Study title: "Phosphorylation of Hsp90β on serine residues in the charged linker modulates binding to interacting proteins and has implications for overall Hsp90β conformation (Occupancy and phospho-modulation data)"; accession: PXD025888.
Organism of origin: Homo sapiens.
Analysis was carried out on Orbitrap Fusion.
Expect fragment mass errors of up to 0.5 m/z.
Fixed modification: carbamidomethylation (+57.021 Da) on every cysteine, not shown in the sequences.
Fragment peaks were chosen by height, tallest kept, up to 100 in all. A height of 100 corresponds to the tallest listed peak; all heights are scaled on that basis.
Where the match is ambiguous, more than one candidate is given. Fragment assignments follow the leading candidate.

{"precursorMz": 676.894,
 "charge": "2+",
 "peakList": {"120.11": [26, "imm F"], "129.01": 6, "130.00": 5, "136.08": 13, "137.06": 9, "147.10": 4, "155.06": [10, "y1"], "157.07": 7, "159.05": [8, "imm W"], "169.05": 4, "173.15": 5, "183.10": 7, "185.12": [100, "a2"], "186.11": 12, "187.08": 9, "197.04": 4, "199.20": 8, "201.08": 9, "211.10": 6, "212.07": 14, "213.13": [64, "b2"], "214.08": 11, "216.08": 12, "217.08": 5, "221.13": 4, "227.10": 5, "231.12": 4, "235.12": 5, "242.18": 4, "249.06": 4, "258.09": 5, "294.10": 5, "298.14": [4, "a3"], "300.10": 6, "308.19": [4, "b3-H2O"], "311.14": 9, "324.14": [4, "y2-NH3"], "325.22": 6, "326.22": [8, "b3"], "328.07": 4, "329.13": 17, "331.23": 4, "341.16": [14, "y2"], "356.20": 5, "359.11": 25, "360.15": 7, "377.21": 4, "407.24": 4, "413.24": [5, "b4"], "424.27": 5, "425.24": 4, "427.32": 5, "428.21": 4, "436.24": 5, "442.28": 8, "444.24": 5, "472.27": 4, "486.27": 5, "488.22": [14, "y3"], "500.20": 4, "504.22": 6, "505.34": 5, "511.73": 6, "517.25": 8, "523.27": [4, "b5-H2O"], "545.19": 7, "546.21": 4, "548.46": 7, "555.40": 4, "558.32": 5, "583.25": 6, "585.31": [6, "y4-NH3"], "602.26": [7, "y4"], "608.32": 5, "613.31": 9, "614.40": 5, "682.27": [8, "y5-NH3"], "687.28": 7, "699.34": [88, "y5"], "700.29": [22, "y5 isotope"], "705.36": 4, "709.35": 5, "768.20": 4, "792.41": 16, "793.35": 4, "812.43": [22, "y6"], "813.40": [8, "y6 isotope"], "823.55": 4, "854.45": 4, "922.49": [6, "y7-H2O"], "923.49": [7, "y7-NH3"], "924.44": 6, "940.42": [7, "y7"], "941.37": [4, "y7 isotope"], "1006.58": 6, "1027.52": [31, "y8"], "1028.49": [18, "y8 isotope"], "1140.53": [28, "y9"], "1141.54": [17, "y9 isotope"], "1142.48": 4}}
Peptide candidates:
1. LVLSQLPNFWK(+8) - 0.99
PTMs: a heavy SILAC label on K11 | Explained intensity: 54% | Observed mass: 1351.773 Da